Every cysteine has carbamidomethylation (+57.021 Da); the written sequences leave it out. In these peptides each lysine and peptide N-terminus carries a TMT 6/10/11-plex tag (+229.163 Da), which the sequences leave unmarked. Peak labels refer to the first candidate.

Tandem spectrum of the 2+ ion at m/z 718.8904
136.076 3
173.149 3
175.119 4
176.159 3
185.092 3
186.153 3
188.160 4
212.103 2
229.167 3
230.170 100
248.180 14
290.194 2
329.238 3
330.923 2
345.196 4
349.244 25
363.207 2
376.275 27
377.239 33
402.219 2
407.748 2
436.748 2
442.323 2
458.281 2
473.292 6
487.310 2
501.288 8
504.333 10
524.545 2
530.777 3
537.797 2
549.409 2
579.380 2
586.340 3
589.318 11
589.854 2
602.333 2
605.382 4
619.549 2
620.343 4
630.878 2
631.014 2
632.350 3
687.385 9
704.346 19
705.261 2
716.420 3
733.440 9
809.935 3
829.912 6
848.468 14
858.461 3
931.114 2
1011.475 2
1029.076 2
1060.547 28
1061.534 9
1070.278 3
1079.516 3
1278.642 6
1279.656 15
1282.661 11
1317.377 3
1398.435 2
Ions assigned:
y1+: 376.275
y2+: 504.333
y3+: 605.382
y4+: 733.440
y5+: 848.468
y7+: 1060.547
y7++: 530.777
b1+: 377.239
b3+: 589.318
b4+: 704.346
y2-NH3+: 487.310
y4-NH3+: 716.420
a1+: 349.244
whole tag: 230.170
Putative peptide: FPDDQTQK, 0.99
PTMs: only the fixed ones
Calculated mass: 1435.7713 Da
Precursor mass error: -3.5 ppm
Share of listed intensity explained: 61%
Cleavages seen: 6 of 7
Protein match: Golgin subfamily A member 4 (GOLGA4, Q13439)
Taxon: Homo sapiens
Measured neutral mass: 1435.766 Da

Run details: The sample material stems from Homo sapiens. For digestion, trypsin was used. Fragment spectra were generated by HCD and measured on Q Exactive.